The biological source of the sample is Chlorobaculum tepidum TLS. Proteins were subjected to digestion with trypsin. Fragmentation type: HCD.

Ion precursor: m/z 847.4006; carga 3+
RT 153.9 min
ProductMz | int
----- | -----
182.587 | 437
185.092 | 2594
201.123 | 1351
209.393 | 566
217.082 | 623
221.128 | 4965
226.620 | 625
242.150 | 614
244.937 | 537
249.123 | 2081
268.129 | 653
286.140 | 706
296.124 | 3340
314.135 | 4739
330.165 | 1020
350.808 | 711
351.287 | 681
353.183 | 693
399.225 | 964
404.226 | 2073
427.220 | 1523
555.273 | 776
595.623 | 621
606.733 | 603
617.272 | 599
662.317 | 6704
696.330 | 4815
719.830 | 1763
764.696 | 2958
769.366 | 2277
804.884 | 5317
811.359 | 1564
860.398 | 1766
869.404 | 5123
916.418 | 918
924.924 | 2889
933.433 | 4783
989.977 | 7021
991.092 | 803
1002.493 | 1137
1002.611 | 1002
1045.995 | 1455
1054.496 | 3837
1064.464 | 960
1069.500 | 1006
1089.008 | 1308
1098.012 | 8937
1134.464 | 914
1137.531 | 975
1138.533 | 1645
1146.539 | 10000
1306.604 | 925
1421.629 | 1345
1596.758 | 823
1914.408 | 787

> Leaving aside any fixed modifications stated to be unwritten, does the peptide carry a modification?
None to report.

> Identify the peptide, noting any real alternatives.
FTPSELQEAVDELNRDYEATGR (prob. 0.99)

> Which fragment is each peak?
int. PS	185.092
int. SE	217.082
a2	221.128
int. LQ	242.150
b2	249.123
int. TPS-H2O	268.129
int. TPS	286.140
int. PSE-H2O	296.124
int. PSE	314.135
int. SEL	330.165
y4	404.226
int. PSEL	427.220
int. PSELQ	555.273
y11(2+)	662.317
y6	696.330
y12(2+)	719.830
y20(3+)	764.696
y13(2+)	769.366
y14(2+)	804.884
y7	811.359
y15-H2O(2+)	860.398
y15(2+)	869.404
y16-NH3(2+)	924.924
y16(2+)	933.433
y17(2+)	989.977
y18(2+)	1054.496
y19-H2O(2+)	1089.008
y19(2+)	1098.012
y20-H2O(2+)	1137.531
y20(2+)	1146.539
y11-NH3	1306.604
y12-NH3	1421.629